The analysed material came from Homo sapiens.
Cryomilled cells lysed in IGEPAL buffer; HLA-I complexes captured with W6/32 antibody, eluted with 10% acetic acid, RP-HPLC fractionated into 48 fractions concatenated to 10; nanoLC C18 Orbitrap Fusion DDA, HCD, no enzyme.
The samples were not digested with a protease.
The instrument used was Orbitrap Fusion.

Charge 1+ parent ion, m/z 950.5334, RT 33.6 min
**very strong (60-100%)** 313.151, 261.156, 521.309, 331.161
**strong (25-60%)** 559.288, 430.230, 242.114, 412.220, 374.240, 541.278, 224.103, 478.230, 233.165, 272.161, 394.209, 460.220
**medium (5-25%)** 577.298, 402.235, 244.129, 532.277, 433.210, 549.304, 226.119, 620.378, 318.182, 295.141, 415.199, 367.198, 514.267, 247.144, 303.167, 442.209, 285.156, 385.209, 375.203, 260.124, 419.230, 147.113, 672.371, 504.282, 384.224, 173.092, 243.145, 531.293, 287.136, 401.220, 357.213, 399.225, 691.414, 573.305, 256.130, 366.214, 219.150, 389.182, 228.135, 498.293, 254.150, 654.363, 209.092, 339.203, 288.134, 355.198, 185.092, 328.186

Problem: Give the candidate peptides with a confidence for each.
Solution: GTTAVFINK (prob. 99%)

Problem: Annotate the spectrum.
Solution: 147.113 [y1] | 173.092 [internal-TA] | 219.150 [internal-VF-28] | 228.135 [internal-IN] | 243.145 [y2-18] | 247.144 [internal-VF] | 254.150 [internal-TAV-18] | 260.124 [b3] | 261.156 [y2] | 272.161 [internal-TAV] | 303.167 [a4] | 313.151 [b4-18] | 318.182 [internal-AVF] | 331.161 [b4] | 374.240 [y3] | 375.203 [internal-FIN] | 402.235 [a5] | 412.220 [b5-18] | 419.230 [internal-TAVF] | 430.230 [b5] | 504.282 [y4-17] | 521.309 [y4] | 549.304 [a6] | 559.288 [b6-18] | 577.298 [b6] | 620.378 [y5] | 672.371 [b7-18] | 691.414 [y6]